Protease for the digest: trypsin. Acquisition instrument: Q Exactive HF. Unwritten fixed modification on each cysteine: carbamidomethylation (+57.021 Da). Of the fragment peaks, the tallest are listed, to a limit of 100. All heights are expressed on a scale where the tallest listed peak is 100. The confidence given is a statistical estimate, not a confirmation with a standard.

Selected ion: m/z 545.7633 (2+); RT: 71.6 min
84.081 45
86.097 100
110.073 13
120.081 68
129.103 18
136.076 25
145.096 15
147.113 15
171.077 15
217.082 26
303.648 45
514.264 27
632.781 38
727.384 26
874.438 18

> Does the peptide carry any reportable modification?
No reportable modification.

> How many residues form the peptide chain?
Its length is 9 residues.

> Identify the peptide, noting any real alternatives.
TDFNVFGYK
Confidence: 99%

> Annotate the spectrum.
84.081 imm(K-NH3), 120.081 imm(F), 129.103 y1-H2O, 136.076 imm(Y), 147.113 y1, 217.082 b2, 514.264 y4, 727.384 y6, 874.438 y7